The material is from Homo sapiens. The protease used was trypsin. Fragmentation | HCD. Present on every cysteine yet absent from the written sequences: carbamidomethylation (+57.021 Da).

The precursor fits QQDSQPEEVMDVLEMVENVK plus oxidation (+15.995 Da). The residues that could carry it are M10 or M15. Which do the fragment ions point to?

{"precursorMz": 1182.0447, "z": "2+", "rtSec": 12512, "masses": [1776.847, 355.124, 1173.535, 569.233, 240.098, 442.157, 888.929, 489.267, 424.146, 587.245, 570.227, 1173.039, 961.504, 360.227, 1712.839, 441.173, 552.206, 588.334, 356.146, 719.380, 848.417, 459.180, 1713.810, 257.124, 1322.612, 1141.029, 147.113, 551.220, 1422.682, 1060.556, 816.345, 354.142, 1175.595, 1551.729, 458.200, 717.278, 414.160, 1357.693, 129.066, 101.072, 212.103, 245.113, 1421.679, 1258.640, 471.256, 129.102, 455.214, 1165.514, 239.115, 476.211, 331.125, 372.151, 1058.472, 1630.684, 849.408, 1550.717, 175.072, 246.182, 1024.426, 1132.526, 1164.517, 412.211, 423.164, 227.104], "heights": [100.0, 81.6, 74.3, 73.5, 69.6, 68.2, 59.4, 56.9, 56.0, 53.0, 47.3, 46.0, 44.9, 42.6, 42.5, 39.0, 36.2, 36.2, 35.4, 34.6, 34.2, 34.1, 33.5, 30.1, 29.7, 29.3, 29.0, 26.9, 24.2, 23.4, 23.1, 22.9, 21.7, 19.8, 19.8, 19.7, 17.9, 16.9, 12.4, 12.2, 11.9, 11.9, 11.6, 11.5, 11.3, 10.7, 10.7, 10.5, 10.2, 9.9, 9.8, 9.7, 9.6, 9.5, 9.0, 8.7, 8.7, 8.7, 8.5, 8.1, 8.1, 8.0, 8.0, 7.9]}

M10, not M15, is consistent with y6 at 719.380, y7 at 848.417 and y8 at 961.504. The position is M10, as in QQDSQPEEVM[Oxidation]DVLEMVENVK.

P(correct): 99%
Peaks accounted for:
101.072	a1
129.102	y1-H2O
147.113	y1
227.104	internal-PE
239.115	b2-H2O
240.098	b2-NH3
246.182	y2
257.124	b2
331.125	internal-QDS
354.142	b3-H2O
355.124	b3-NH3
356.146	internal-PEE
360.227	y3
372.151	b3
441.173	b4-H2O
442.157	b4-NH3
455.214	internal-PEEV
459.180	b4
471.256	y4-H2O
489.267	y4
569.233	b5-H2O
570.227	b5-NH3
587.245	b5
588.334	y5
717.278	internal-PEEVM[Oxidation]D
719.380	y6
848.417	y7
888.929	y15 2+
961.504	y8
1024.426	b9-NH3
1060.556	y9
1173.039	prec-H2O 2+
1173.535	prec-NH3 2+
1175.595	y10
1258.640	y11-CH4SO
1322.612	y11
1421.679	y12
1550.717	y13
1712.839	y15-CH4SO
1776.847	y15